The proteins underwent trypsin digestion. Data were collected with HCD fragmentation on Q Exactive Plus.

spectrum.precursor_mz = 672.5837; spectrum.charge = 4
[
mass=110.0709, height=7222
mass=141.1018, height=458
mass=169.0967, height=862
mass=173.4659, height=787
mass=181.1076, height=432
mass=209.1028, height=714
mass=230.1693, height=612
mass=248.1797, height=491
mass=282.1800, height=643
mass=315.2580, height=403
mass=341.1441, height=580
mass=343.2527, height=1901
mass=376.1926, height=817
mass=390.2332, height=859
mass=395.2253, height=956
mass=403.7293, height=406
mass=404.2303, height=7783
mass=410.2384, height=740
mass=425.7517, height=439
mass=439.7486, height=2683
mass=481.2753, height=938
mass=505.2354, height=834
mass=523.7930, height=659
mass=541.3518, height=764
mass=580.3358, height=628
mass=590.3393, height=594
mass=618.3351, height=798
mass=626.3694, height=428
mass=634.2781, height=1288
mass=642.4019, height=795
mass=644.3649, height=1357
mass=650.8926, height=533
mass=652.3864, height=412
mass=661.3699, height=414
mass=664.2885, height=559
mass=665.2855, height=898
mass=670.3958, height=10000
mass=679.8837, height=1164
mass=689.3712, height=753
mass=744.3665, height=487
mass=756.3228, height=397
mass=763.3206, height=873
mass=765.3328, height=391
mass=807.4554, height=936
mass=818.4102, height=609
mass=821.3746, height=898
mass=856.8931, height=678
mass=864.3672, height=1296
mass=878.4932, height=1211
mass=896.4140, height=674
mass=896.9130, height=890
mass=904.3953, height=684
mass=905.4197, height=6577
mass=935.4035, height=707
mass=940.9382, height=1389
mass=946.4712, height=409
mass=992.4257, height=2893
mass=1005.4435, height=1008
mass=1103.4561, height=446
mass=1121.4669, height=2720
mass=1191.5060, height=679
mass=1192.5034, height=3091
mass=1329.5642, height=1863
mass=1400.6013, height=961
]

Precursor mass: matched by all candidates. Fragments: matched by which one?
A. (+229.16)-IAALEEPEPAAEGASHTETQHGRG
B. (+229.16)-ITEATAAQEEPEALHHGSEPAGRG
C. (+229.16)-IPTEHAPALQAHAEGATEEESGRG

C = (+229.16)-IPTEHAPALQAHAEGATEEESGRG.

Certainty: very high, 99%
Ion assignments: b4 (670.3958), b5^2 (404.2303), immonium H (110.0709), y18^2 (905.4197), y12 (1192.5034), y10 (992.4257), y11 (1121.4669), b6^2 (439.7486), b1 (343.2527), y13 (1329.5642), y19^2 (940.9382), b10^2 (644.3649), y8 (864.3672), y6 (634.2781), b6 (878.4932), b11^2 (679.8837), y14 (1400.6013), b5-H2O^2 (395.2253), internal-PALQA (481.2753), b5 (807.4554), y13^2 (665.2855), y16^2 (821.3746), y18-NH3^2 (896.9130), y7 (763.3206), internal-AP (169.0967), y5 (505.2354), y4 (376.1926), internal-PALQAH (618.3351), a4 (642.4019), b3 (541.3518), internal-PALQ (410.2384), internal-HA (209.1028), y9 (935.4035), y17^2 (856.8931), y18-H2O^2 (896.4140), b8^2 (523.7930), internal-PAL (282.1800), b9^2 (580.3358), whole tag (230.1693), internal-AP-CO (141.1018), y11-H2O (1103.4561), internal-HA-CO (181.1076), b4-H2O (652.3864), a1 (315.2580), y15-NH3^2 (756.3228)